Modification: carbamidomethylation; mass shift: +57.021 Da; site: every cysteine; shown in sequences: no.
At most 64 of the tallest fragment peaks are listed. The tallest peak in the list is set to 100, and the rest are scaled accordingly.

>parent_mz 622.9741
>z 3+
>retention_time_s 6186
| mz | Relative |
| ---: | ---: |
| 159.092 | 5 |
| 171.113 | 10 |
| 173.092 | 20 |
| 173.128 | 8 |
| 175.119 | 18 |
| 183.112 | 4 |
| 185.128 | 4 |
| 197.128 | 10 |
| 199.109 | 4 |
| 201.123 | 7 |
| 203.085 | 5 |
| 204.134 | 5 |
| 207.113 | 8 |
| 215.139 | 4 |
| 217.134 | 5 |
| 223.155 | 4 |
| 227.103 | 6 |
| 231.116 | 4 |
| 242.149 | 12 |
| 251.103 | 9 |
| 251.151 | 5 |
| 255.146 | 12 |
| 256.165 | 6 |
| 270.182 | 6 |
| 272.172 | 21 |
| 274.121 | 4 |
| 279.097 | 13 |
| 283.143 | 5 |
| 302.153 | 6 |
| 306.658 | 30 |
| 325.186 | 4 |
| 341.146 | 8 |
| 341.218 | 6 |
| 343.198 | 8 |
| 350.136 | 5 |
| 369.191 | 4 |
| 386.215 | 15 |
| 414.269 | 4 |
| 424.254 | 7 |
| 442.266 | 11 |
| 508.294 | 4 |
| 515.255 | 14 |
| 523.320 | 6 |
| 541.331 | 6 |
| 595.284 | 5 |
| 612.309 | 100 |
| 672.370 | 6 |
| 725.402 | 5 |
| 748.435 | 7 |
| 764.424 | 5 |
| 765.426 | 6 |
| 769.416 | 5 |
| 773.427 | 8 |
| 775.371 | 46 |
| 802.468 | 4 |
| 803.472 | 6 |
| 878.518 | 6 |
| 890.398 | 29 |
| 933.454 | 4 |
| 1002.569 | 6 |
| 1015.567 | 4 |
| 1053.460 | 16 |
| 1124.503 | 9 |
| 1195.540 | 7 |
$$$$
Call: TALGVVMAAYDYPENPR (0.99)
Formula: C83H127N21O26S
Monoisotopic mass: 1865.8982 Da
Mass error: +1.2 ppm
Bonds covered: 14 of 16
Protein match: Phosphoribosylamine--glycine ligase (purD, Q1LQA6)
Organism: Cupriavidus metallidurans
Measured neutral mass: 1865.900 Da
Residues the ladder does not order: T1-A2, L3-G4
Assigned peaks:
y1	175.119
y2	272.172
y3	386.215
y4	515.255
y5	612.309
y5^2+	306.658
y6	775.371
y7	890.398
y8	1053.460
y9	1124.503
y10	1195.540
b2	173.092
b4	343.198
b5	442.266
b6	541.331
b7	672.370
y2-NH3	255.146
y3-NH3	369.191
y5-NH3	595.284
b4-H2O	325.186
b5-H2O	424.254
b6-H2O	523.320
b8-H2O	725.402
a5	414.269
int. LG	171.113
int. AL	185.128
int. PE-CO	199.109
int. MA	203.085
int. PE	227.103
int. VM	231.116
int. ALG	242.149
int. YD-CO	251.103
int. GVV	256.165
int. LGV	270.182
int. MAA	274.121
int. YD	279.097
int. VMA	302.153
int. PEN	341.146
int. ALGV	341.218
int. AYD	350.136

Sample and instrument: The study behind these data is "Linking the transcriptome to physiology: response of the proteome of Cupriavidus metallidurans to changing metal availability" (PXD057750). The sample was obtained from Cupriavidus metallidurans CH34. Sample details: medium: Tris-buffered mineral salt medium with sodium gluconate. Digestion was done with trypsin. Acquired on Orbitrap Exploris 480 with HCD.